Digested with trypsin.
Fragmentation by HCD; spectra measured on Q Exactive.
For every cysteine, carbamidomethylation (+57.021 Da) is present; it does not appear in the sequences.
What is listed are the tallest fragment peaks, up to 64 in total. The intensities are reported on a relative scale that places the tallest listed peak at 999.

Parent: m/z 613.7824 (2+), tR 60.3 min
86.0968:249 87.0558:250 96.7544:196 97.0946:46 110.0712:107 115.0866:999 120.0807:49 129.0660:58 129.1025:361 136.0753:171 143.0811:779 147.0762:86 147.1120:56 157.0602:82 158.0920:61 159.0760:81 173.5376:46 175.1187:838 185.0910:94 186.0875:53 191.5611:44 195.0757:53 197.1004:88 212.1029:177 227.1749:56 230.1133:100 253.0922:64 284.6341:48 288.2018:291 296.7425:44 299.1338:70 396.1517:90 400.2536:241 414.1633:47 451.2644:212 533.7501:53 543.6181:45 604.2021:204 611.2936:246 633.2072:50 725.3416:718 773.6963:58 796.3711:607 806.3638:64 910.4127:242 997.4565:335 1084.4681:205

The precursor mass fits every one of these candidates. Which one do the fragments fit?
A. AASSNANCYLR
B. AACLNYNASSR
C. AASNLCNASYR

A, AASSNANCYLR. In terms of matched b and y ions, the counts are 11 for A, 3 for B and 5 for C.

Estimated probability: 99%
Fragment assignments:
86.0968 → immonium L/I
87.0558 → immonium N
115.0866 → a2
136.0753 → immonium Y
143.0811 → b2
158.0920 → y1-NH3
159.0760 → internal AS
175.1187 → y1
186.0875 → internal NA
212.1029 → b3-H2O
230.1133 → b3
288.2018 → y2
299.1338 → b4-H2O
414.1633 → b5-NH3
451.2644 → y3
533.7501 → y9-H2O++
611.2936 → y4
725.3416 → y5
796.3711 → y6
910.4127 → y7
997.4565 → y8
1084.4681 → y9